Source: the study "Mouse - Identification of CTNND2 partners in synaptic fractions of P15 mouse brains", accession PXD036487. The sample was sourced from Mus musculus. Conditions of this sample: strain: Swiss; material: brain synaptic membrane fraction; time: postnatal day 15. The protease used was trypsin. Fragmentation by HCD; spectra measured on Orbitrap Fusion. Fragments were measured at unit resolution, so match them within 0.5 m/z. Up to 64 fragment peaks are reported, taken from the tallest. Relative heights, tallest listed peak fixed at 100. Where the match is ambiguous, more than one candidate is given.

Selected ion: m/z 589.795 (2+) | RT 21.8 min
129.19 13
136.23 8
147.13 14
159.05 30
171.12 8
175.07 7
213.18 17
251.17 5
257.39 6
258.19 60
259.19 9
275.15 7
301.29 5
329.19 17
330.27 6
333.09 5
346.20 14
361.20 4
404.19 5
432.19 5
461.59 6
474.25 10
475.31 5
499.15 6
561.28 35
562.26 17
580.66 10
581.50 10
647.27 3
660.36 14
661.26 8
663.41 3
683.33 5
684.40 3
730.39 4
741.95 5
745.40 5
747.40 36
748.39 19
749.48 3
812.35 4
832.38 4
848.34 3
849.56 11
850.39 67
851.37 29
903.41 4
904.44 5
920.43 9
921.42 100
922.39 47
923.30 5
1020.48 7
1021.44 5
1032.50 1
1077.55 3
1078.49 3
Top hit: TGVACSVSQAQK, probability 0.99
Formula: C47H83N15O18S | Monoisotopic mass: 1177.5761 Da | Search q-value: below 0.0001
Marked peaks: 921.42 y(9); 850.39 y(8); 258.19 b(3); 922.39 y(9)+i; 747.40 y(7); 561.28 y(5); 159.05 b(2); 851.37 y(8)+i; 748.39 y(7)+i; 329.19 b(4); 562.26 y(5)+i; 660.36 y(6); 346.20 y(3); 147.13 y(1); 129.19 y(1)-18; 580.66 prec-18^2; 474.25 y(4); 275.15 y(2); 1020.48 y(10); 301.29 a(4); 404.19 a(5); 1021.44 y(10)+i; 432.19 b(5); 832.38 y(8)-18; 903.41 y(9)-18; 730.39 y(7)-17; 1077.55 y(11); 1078.49 y(11)+i; 1032.50 b(11)